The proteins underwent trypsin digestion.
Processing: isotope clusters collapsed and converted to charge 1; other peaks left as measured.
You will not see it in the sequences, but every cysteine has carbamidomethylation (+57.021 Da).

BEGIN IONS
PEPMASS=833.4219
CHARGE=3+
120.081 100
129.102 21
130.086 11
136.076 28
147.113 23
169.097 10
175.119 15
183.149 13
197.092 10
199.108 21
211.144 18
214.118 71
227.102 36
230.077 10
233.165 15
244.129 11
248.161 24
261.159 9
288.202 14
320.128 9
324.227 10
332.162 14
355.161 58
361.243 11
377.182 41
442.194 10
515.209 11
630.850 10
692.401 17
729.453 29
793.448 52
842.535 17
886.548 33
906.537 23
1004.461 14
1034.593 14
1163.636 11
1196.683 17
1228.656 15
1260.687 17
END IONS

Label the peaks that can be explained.
147.113 is y1 +K, 248.161 is y2 +T, 361.243 is y3 +L, 692.401 is y6 +AM(ox)L, 793.448 is y7 +T, 906.537 is y8 +I, 1034.593 is y9 +Q, 1163.636 is y10 +E, 1260.687 is y11 +P, 630.850 is y11 2+, 214.118 is b2 +VN, 377.182 is b3 +Y, 1004.461 is b9, 129.102 is y1-H2O, 130.086 is y1-NH3, 729.453 is y7-CH4SO, 842.535 is y8-CH4SO, 1196.683 is y11-CH4SO, 197.092 is b2-NH3, 199.108 is internal PE-CO, 227.102 is internal PE, 230.077 is internal DN, 320.128 is internal TAM(ox), 332.162 is internal FSP, 355.161 is internal PEQ, 442.194 is internal SPEQ, 120.081 is immonium F, 136.076 is immonium Y

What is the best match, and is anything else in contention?
VNYLGEDNVFSPEQITAM(ox)LLTK, 99%